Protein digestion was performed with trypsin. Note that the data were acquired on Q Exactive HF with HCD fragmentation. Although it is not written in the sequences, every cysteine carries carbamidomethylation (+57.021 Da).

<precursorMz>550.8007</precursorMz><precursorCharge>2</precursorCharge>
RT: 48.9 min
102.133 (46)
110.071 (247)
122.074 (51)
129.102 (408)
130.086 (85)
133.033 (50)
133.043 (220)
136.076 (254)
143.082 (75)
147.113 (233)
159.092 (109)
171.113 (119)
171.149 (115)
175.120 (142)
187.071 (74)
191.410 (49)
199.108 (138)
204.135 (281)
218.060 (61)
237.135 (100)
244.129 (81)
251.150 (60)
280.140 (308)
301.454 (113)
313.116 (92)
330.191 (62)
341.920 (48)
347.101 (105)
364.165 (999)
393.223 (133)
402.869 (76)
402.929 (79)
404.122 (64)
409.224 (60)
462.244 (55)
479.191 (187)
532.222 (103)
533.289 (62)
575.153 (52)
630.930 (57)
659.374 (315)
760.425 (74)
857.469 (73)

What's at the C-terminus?
Lysine [K].

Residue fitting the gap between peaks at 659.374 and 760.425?
The step is 101.051; threonine (T) has residue mass 101.048 and matches it.

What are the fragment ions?
147.113 -> y1 +K, 204.135 -> y2 +G, 659.374 -> y7, 330.191 -> y7^2, 760.425 -> y8 +T, 857.469 -> y9 +P, 143.082 -> b2 +AA, 244.129 -> b3 +T, 129.102 -> y1-18, 130.086 -> y1-17

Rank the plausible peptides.
AATPTPSLASGK
Est. probability: 99%
Alternatives: n/a

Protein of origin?
Leukocyte receptor cluster member 4 (MBOAT7, A0A4X1VJQ4), residues 480 to 491.